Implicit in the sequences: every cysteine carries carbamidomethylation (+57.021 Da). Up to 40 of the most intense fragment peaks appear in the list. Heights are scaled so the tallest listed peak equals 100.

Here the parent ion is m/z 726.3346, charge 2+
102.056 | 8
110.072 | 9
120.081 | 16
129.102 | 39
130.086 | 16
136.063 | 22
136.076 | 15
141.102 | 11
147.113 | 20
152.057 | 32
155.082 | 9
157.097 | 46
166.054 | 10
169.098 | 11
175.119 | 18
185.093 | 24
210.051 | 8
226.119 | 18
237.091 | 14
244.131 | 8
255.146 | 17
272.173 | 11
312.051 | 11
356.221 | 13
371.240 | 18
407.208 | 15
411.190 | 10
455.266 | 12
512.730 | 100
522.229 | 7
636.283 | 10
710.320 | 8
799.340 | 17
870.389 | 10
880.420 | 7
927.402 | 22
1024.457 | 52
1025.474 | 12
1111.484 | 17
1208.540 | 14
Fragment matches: 175.119 is y1 +R, 407.208 is y3 +TM, 522.229 is y4 +D, 636.283 is y5 +N, 799.340 is y6 +Y, 870.389 is y7 +A, 927.402 is y8 +G, 1024.457 is y9 +P, 512.730 is y9(2+), 1111.484 is y10 +S, 1208.540 is y11 +P, 157.097 is b2 +GV, 244.131 is b3 +S, 226.119 is b3-H2O, 129.102 is a2, 155.082 is int(PG), 185.093 is int(SP), 136.076 is immonium Y
Best candidate: GVSPSPGAYNDTMR
Certainty: high
Elemental formula: C60H94N18O22S | Calculated mass: 1450.6511 Da | Precursor error: +2.5 ppm | Explained intensity: 60% | Cleavages seen: 11 of 13 | Species: Caenorhabditis elegans | Measured neutral mass: 1450.655 Da | Order not fixed by the main ion series: G1-V2, T12-M13

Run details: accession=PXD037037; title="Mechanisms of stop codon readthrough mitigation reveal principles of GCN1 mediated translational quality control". Organisms in this study: Caenorhabditis elegans and Homo sapiens. Enzyme: trypsin. Instrument = Q Exactive HF; fragmentation = HCD.